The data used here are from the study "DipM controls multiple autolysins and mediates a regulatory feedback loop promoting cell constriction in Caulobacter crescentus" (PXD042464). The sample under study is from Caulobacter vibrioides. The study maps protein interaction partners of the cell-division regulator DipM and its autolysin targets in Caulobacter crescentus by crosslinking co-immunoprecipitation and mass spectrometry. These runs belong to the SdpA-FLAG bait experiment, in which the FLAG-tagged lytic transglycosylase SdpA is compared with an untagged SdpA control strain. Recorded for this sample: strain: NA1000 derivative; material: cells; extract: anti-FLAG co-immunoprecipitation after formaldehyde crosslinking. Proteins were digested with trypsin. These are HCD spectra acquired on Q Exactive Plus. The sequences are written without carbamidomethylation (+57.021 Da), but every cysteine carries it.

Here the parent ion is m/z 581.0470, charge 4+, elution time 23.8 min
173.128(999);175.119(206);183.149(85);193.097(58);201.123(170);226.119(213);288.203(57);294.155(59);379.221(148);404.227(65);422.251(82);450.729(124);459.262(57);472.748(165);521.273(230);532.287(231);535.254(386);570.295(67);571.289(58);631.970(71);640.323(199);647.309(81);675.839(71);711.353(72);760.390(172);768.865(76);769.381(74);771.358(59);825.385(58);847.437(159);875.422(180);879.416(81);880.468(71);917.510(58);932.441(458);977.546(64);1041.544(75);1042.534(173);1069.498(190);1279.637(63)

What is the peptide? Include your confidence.
1. SLKVHGYDAAPIHGDLDQTQR, probability 0.99

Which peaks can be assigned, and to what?
173.128	a2+
175.119	y1+
201.123	b2+
294.155	internal-VHG
404.227	y3+
422.251	internal-KVHG
450.729	b8++
532.287	y4+
535.254	y9++
570.295	b11++
631.970	y17+++
640.323	y11++
647.309	y5+
675.839	y12++
711.353	y13++
760.390	y6+
768.865	y14++
875.422	y7+
932.441	y8+
1042.534	b10+
1069.498	y9+
1279.637	y11+

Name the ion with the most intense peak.
Peak at m/z 173.128, assigned a2+: the first 2 residues (SL), charge 1+, minus CO.

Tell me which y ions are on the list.
y1, y3, y4, y5, y6, y7, y8, y9, y11, y12, y13, y14 and y17.

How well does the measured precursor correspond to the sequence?
The computed m/z is 581.0463; the error is therefore +1.2 ppm.

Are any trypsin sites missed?
1, namely after K3.